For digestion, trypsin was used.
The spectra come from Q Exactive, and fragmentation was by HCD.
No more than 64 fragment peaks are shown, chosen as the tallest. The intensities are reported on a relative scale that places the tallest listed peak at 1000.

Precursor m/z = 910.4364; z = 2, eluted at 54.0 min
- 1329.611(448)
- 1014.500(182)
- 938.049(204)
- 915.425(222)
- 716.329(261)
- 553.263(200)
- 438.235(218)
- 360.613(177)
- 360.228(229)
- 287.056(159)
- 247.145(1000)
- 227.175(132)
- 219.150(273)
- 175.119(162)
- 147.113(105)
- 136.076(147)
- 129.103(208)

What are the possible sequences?
VFIMGEEVAQYN[Deamidated]GAYK
Confidence: high

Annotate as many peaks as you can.
147.113 y(1)
438.235 y(4)
553.263 y(5)
716.329 y(6)
915.425 y(8)
1014.500 y(9)
1329.611 y(12)
247.145 b(2)
360.228 b(3)
129.103 y(1)-H2O
219.150 a(2)
136.076 Y immonium

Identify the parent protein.
Pyruvate dehydrogenase E1 component subunit beta, mitochondrial (pdhB, Q86HX0), residues 49 to 64.

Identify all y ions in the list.
y1, y4, y5, y6, y8, y9 and y12.

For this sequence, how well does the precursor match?
Taking 910.4322 as the calculated m/z, the error equals +4.6 ppm.